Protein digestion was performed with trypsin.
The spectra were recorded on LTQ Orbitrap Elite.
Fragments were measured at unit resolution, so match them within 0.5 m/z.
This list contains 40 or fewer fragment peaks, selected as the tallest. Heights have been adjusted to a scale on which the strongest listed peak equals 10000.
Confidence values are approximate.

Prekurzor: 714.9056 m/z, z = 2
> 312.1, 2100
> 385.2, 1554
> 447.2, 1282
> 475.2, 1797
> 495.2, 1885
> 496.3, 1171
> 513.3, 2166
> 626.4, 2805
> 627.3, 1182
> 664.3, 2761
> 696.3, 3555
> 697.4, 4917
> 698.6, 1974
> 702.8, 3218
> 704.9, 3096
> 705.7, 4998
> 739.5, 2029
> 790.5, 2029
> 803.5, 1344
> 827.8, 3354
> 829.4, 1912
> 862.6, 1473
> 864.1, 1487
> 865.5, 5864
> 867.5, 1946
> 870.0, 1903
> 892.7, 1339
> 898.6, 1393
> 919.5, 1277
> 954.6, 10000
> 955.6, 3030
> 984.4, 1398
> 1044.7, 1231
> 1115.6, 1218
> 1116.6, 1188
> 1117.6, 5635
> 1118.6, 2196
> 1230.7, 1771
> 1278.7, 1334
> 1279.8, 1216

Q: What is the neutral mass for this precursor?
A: 1427.797 Da, from (m/z − 1.00728) × 2.

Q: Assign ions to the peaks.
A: 312.1 [b3] | 385.2 [y3] | 447.2 [a4] | 475.2 [b4] | 495.2 [y4-H2O] | 513.3 [y4] | 626.4 [y5] | 627.3 [y5 iso1] | 664.3 [y11++] | 705.7 [precursor-H2O++] | 739.5 [y6] | 803.5 [b7] | 867.5 [y7] | 954.6 [y8] | 955.6 [y8 iso1] | 1115.6 [b10] | 1117.6 [y9] | 1118.6 [y9 iso1] | 1230.7 [y10] | 1278.7 [b11] | 1279.8 [b11 iso1]

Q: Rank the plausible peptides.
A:
1) TPLYSQLLQAYK(+4.03), confident

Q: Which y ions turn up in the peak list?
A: y3, y4, y5, y6, y7, y8, y9, y10 and y11.

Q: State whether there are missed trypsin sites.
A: No site was missed.

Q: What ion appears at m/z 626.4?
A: m/z 626.4 corresponds to y5, i.e. the last 5 residues (LQAYK), charge 1+.